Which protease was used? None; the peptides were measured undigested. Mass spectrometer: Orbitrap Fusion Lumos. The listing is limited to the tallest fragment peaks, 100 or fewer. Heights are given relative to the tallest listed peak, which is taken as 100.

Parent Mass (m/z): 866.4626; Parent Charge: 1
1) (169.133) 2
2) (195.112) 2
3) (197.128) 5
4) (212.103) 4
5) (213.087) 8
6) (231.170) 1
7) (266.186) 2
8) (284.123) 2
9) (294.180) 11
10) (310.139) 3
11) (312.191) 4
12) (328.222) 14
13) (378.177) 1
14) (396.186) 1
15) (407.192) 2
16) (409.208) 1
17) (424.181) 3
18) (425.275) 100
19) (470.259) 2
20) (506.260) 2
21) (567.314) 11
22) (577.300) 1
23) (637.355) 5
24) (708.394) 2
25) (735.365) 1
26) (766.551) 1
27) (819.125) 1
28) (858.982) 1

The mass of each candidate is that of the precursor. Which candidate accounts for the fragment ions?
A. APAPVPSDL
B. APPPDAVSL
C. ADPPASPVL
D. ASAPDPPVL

Candidate D. The b and y ion matches total 1 for A, 1 for B, 4 for C and 6 for D.

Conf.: confident
What each peak is: 425.275 = y4, 328.222 = y3, 294.180 = int. PPV, 213.087 = int. PD, 197.128 = int. PV, 637.355 = y6, 310.139 = int. PDP, 424.181 = b5-H2O, 284.123 = int. APD, 169.133 = int. PV-CO, 195.112 = int. PP, 708.394 = y7, 407.192 = int. PDPP, 506.260 = int. PDPPV, 231.170 = y2, 735.365 = b8, 409.208 = int. DPPV